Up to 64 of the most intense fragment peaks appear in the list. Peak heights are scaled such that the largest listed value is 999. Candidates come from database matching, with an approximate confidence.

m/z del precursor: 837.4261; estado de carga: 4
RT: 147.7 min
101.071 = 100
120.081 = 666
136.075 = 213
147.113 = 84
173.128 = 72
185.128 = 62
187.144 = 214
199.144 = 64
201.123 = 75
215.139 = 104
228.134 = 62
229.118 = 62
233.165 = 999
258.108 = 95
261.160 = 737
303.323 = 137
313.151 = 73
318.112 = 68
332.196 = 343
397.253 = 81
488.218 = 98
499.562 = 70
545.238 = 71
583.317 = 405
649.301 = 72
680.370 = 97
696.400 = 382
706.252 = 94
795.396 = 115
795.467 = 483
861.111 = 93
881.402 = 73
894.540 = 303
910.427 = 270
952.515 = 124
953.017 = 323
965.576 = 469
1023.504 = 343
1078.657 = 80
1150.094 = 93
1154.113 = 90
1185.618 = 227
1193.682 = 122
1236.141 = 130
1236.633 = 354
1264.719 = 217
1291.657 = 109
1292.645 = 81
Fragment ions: 233.165 = a2, 261.160 = b2, 120.081 = immonium F, 795.467 = y7, 965.576 = y9, 583.317 = y5, 696.400 = y6, 1236.633 = y25^2 iso1, 332.196 = b3, 894.540 = y8, 1185.618 = y24^2, 1264.719 = y12, 1236.141 = y25^2, 952.515 = y19^2, 1193.682 = y11, 1291.657 = y26-17^2, 101.071 = immonium Q, 258.108 = int. AAD, 1150.094 = y23^2, 147.113 = y1, 397.253 = y3, 1078.657 = y10, 201.123 = int. DI-28, 649.301 = b6, 318.112 = int. ADM, 199.144 = int. VV, 229.118 = int. DI, 228.134 = int. VQ, 185.128 = int. LA
ID: FLAADMVQTANSGHPGAPM(ox)GLADIAVVLGEHLK (prob. 0.98)
Mods: oxidation on M19
Calculated monoisotopic mass: 3345.6850 Da
Precursor neutral mass: 3345.675 Da

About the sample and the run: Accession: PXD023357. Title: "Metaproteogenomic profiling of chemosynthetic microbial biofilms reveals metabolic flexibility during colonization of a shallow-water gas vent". Experimental condition: organism: microbial mat metagenome (Epsilon- and Gammaproteobacteria); material: filamentous microbial biofilm; setting: shallow-water marine gas vent, about 3 m depth; extract: total protein, Laemmli buffer and urea, in-gel trypsin digest; method: label-free nanoLC-MS/MS, C18, Q Exactive HF, data-dependent acquisition. The digestion used trypsin.